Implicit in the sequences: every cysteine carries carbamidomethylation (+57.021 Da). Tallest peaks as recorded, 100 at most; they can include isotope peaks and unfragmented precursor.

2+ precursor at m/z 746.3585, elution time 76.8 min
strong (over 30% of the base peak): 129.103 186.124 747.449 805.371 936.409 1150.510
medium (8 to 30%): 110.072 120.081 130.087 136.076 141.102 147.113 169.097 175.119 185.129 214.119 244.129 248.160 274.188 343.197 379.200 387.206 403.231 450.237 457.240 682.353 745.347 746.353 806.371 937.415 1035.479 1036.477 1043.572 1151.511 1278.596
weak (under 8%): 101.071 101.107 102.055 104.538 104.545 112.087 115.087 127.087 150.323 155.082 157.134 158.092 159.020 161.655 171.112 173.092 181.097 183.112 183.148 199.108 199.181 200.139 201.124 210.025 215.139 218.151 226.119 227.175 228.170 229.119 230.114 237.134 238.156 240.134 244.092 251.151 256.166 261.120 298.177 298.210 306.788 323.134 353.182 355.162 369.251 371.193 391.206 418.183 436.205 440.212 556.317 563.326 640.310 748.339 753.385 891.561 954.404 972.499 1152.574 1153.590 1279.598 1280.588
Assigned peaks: 175.119 y1 +R, 274.188 y2 +V, 403.231 y3 +E, 748.339 y6 +TED, 805.371 y7 +G, 936.409 y8 +M, 1035.479 y9 +V, 1150.510 y10 +D, 1278.596 y11 +K, 214.119 b2 +NV, 457.240 b4 +KD, 556.317 b5 +V, 158.092 y1-NH3, 440.212 b4-NH3, 186.124 a2, 343.197 int VKD, 101.107 immonium K, 102.055 immonium E, 112.087 immonium R-NH3, 806.371 y7 M+1, 937.415 y8 M+1, 1036.477 y9 M+1, 1151.511 y10 M+1, 1279.598 y11 M+1
Hits:
1. NVKDVMGTEDEVR (prob. 99%)
Modified residues: none
Error: -0.7 ppm
Precursor neutral mass: 1490.702 Da
Residues whose order the peaks leave open: N1-V2, T8-D10

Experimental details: Sample from Bordetella bronchiseptica. The sample: material: cells; medium: Stainer-Scholte medium. Proteins were subjected to digestion with trypsin. Acquisition was done on Q Exactive.